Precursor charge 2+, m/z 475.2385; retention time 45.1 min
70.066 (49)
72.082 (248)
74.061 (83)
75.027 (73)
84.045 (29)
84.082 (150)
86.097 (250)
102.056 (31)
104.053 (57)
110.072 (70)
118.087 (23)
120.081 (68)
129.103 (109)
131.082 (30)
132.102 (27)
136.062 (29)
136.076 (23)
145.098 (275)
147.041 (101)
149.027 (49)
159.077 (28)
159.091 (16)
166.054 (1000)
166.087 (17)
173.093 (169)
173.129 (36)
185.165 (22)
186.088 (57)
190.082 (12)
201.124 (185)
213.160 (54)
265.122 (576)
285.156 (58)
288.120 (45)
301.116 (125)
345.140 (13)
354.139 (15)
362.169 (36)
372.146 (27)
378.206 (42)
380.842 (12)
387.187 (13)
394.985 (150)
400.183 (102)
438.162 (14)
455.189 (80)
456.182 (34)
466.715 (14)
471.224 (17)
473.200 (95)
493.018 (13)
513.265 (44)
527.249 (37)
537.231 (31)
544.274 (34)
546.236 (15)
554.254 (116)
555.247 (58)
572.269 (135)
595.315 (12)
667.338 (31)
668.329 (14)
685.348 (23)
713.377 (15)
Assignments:
166.054: y1 +M[Oxidation]
265.122: y2 +V
378.206: y3 +I
173.093: b2 +TA
288.120: b3 +D
345.140: b4 +G
473.200: b5 +Q
572.269: b6 +V
685.348: b7 +I
102.056: y1-64
201.124: y2-64
455.189: b5-18
554.254: b6-18
555.247: b6-17
667.338: b7-18
668.329: b7-17
74.061: a1
145.098: a2
544.274: a6
185.165: internal VI-28
186.088: internal GQ
213.160: internal VI
285.156: internal GQV
301.116: internal DGQ
400.183: internal DGQV
72.082: Imm-V
84.045: Imm-Q-17
86.097: Imm-L/I
104.053: Imm-M
Suggested sequence: TADGQVIVM[Oxidation]
Certainty: confident
Modifications: oxidation on M9
Elemental formula: C39H68N10O15S
Matched intensity: 74%
Backbone bonds with an ion: 7 of 8
Species: Homo sapiens
Neutral mass: 948.462 Da
Stretches of unproven order: T1-A2

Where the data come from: Source organism: Homo sapiens. Recorded for this sample: extract: MHC class I immunoprecipitated peptides. Enzyme: none (no digestion step). Instrument: orbitrap.